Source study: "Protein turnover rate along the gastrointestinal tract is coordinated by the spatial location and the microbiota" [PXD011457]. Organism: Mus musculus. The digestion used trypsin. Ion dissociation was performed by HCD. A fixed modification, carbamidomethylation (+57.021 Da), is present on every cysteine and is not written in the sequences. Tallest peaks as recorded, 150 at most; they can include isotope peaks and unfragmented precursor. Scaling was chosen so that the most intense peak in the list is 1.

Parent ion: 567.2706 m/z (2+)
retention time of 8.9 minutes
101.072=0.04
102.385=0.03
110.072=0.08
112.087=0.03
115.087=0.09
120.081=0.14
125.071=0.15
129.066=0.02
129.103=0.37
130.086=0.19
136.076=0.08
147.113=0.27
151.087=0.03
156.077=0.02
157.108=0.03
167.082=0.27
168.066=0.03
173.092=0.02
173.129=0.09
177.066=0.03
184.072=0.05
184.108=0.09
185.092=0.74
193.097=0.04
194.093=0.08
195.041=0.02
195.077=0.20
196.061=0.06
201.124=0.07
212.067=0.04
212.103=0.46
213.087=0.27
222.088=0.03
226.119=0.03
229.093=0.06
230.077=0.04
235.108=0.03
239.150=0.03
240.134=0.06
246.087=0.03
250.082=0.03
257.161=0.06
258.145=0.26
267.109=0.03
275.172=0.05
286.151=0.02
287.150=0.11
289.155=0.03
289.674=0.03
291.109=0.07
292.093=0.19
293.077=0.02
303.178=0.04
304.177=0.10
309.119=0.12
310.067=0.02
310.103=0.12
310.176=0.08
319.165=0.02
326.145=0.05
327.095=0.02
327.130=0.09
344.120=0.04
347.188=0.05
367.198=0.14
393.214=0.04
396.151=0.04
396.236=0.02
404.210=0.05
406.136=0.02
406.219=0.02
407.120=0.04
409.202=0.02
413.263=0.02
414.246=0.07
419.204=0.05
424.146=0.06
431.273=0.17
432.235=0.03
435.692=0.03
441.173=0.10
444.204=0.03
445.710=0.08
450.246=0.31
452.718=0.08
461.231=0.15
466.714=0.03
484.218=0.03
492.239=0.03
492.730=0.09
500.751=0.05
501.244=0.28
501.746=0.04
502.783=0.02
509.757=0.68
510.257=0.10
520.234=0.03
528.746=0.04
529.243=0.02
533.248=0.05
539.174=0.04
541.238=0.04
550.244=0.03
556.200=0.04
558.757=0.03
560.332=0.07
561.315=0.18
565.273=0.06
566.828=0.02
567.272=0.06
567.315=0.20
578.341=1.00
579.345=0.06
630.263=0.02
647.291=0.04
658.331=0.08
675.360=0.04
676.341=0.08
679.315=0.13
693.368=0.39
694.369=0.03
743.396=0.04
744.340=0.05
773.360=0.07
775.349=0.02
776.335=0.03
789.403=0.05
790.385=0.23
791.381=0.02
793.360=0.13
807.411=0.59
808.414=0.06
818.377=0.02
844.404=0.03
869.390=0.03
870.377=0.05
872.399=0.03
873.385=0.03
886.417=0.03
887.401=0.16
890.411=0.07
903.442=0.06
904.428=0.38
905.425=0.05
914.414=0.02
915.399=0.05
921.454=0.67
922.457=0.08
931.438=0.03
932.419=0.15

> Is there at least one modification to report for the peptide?
None.

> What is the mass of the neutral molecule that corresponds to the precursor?
The m/z less the proton mass (1.00728), all multiplied by 2, is 1132.527 Da.

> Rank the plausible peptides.
DPNNDFRQK (99%)

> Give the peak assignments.
578.341 y4 | 185.092 a2 | 509.757 y8++ | 921.454 y7 | 807.411 y6 | 212.103 internal-PN | 693.368 y5 | 904.428 y7-NH3 | 129.103 y1-H2O | 501.244 y8-NH3++ | 147.113 y1 | 213.087 b2 | 258.145 y2-NH3 | 790.385 y6-NH3 | 195.077 b2-H2O | 130.086 y1-NH3 | 561.315 y4-NH3 | 431.273 y3 | 461.231 y7++ | 120.081 imm(F) | 309.119 b3-H2O | 310.103 b3-NH3 | 441.173 b4 | 304.177 internal-FR | 510.257 y8++ iso1 | 184.108 internal-PN-CO | 327.130 b3 | 676.341 y5-NH3 | 452.718 y7-NH3++ | 922.457 y7 iso1 | 414.246 y3-NH3 | 560.332 y4-H2O | 229.093 internal-NN | 424.146 b4-NH3 | 903.442 y7-H2O | 808.414 y6 iso1 | 257.161 y2-H2O | 567.272 precursor++ | 579.345 y4 iso1 | 326.145 internal-PNN | 404.210 y6++ | 789.403 y6-H2O | 533.248 internal-NDFR | 744.340 internal-PNNDFR | 419.204 internal-DFR | 500.751 y8-H2O++ | 275.172 y2 | 347.188 y5++ | 905.425 y7-NH3 iso1 | 501.746 y8-NH3++ iso1 | 675.360 y5-H2O | 101.072 imm(Q) | 230.077 internal-ND | 556.200 b5 | 539.174 b5-NH3 | 344.120 internal-NND | 289.674 y4++ | 694.369 y5 iso1 | 558.757 precursor-NH3++ | 112.087 imm(R-NH3) | 432.235 internal-FRQ | 413.263 y3-H2O

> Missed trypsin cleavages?
Missed cleavages: 1; C-terminal to R7.